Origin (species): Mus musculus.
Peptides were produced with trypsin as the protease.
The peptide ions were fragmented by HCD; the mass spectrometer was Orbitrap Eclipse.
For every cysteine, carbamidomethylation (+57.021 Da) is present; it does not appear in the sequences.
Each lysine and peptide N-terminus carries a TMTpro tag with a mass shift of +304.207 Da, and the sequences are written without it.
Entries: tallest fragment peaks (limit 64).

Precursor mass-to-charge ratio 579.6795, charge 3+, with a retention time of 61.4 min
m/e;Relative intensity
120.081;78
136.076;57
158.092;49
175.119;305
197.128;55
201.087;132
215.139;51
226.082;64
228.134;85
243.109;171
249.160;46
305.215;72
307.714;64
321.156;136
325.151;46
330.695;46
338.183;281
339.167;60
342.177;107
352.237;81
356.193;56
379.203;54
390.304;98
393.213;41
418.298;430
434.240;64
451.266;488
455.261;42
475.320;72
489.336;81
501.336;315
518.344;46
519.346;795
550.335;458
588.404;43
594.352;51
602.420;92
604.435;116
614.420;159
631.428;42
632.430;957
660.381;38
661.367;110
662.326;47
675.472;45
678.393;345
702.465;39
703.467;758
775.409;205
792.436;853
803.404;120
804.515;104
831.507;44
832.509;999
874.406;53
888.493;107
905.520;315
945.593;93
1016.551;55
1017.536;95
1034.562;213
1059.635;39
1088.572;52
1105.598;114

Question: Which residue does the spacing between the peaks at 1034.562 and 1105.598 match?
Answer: A residue mass of 71.037, that of alanine (A), matches the observed gap of 71.036.

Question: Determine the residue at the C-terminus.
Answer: Arginine, written R.

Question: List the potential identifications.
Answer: LTLAELNQVLYR (confidence 99%)

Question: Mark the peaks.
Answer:
136.076  Y immonium
158.092  y1-NH3
175.119  y1
197.128  internal-TL-H2O
201.087  internal-AE
215.139  internal-TL
228.134  internal-LN
243.109  internal-NQ
305.215  whole tag
321.156  y2-NH3
338.183  y2
342.177  internal-NQV
356.193  internal-LNQ
390.304  a1
418.298  b1
434.240  y3-NH3
451.266  y3
455.261  internal-LNQV
501.336  b2-H2O
519.346  b2
550.335  y4
604.435  a3
614.420  b3-H2O
632.430  b3
661.367  y5-NH3
675.472  a4
678.393  y5
703.467  b4
775.409  y6-NH3
792.436  y6
804.515  a5
832.509  b5
888.493  y7-NH3
905.520  y7
945.593  b6
1016.551  y8-H2O
1017.536  y8-NH3
1034.562  y8
1059.635  b7
1088.572  y9-NH3
1105.598  y9

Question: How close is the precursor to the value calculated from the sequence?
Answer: Theoretical m/z 579.6792; mass error +0.6 ppm.

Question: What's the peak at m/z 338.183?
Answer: The peak at m/z 338.183 is y2: the last 2 residues (YR), charge 1+.

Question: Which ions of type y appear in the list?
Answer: y1, y2, y3, y4, y5, y6, y7, y8 and y9.

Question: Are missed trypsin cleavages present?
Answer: Zero missed sites.